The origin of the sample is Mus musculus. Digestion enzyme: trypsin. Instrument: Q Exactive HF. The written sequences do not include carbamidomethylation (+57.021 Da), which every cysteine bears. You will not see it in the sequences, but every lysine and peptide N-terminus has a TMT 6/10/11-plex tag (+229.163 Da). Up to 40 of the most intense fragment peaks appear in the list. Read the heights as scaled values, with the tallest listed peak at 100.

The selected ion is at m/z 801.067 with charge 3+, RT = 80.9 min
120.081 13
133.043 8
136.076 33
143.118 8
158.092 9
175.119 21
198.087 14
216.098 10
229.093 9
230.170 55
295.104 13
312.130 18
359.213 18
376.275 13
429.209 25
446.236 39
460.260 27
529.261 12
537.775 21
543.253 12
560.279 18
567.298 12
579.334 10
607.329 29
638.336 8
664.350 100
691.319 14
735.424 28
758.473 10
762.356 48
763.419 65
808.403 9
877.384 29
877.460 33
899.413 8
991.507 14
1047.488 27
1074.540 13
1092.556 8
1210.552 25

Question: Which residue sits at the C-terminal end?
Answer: Arginine, R.

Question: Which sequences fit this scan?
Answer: ETFGVNNTVYGIDAMNPSSR
Chance of being right: 0.90

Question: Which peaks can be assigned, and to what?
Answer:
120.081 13 imm. F
133.043 8 ?
136.076 33 imm. Y
143.118 8 ?
158.092 9 y1-NH3
175.119 21 y1
198.087 14 int. NT-H2O
216.098 10 int. NT
229.093 9 int. NN
230.170 55 whole tag
295.104 13 ?
312.130 18 ?
359.213 18 b1
376.275 13 ?
429.209 25 y4-NH3
446.236 39 y4
460.260 27 b2
529.261 12 ?
537.775 21 ?
543.253 12 y5-NH3
560.279 18 y5
567.298 12 ?
579.334 10 a3
607.329 29 b3
638.336 8 ?
664.350 100 b4
691.319 14 y6
735.424 28 a5
758.473 10 ?
762.356 48 y7
763.419 65 b5
808.403 9 ?
877.384 29 y8
877.460 33 b6
899.413 8 ?
991.507 14 b7
1047.488 27 y10
1074.540 13 b8-H2O
1092.556 8 b8
1210.552 25 y11

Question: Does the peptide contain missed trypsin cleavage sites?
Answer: It has none.

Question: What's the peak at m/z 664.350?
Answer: The peak at m/z 664.350 belongs to b4, i.e. the first 4 residues (ETFG), charge 1+.

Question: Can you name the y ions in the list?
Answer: y1, y4, y5, y6, y7, y8, y10 and y11.

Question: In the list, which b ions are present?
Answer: b1, b2, b3, b4, b5, b6, b7 and b8.